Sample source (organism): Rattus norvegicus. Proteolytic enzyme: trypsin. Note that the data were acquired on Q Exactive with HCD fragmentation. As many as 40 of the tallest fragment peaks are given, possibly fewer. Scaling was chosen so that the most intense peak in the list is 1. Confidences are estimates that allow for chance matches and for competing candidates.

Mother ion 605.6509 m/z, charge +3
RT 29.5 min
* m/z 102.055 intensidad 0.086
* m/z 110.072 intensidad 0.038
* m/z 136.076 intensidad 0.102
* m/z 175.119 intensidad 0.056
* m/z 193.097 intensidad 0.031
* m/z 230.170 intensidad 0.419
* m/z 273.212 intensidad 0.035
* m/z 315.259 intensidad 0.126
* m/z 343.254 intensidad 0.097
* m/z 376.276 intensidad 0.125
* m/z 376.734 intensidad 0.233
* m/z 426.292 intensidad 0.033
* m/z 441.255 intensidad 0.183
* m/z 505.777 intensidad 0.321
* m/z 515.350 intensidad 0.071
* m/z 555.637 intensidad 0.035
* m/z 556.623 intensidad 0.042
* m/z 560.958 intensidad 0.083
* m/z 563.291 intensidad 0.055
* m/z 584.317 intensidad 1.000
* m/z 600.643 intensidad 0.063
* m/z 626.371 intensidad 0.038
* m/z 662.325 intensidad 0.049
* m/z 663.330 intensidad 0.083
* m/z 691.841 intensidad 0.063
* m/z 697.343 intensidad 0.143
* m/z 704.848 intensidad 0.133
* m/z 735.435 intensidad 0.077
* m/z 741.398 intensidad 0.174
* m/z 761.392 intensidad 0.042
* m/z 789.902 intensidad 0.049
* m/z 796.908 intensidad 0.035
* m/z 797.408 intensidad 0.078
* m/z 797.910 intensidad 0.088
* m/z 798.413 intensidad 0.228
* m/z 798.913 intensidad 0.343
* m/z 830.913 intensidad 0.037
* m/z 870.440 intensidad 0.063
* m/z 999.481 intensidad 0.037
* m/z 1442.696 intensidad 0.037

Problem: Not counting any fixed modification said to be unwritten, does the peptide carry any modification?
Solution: Reportable modification: yes; a TMT 6/10/11-plex tag on the N-terminus, oxidation on M2 and a TMT 6/10/11-plex tag on K11.

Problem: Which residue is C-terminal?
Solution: Residue: lysine (K).

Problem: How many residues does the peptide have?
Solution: Its length is 11 residues.

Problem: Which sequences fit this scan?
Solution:
  [+229.1629]-LM[+15.9949]AEDEEGYRK[+229.1629] (near certain, 99%)

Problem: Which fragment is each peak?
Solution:
102.055 imm(E)
136.076 imm(Y)
230.170 cleaved tag
315.259 a1
343.254 b1
376.276 y1
376.734 y4²⁺
426.292 b2-CH4SO
441.255 y5²⁺
505.777 y6²⁺
515.350 y2-NH3
563.291 y7²⁺
584.317 p-CH4SO³⁺
626.371 b4-CH4SO
663.330 y9²⁺
735.435 y4-NH3
741.398 b5-CH4SO
870.440 b6-CH4SO
999.481 b7-CH4SO